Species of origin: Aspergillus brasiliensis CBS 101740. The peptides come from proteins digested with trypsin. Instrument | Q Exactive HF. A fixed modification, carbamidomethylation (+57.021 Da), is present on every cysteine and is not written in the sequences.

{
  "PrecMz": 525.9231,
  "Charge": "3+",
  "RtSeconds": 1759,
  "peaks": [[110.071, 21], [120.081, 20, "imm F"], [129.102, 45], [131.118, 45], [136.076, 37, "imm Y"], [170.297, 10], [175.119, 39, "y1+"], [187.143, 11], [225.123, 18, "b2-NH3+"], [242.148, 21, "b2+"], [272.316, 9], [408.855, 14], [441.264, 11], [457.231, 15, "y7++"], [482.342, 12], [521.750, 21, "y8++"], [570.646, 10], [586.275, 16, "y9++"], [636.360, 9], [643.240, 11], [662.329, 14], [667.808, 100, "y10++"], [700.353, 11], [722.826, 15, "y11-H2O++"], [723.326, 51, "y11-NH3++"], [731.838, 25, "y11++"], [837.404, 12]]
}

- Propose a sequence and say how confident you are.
  LQYEEGRFNTYR (99%)

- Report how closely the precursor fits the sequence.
  Computed m/z 525.9232, giving -0.2 ppm error.

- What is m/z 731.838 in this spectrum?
  The ion at m/z 731.838 is y11++, corresponding to the last 11 residues (QYEEGRFNTYR), charge 2+.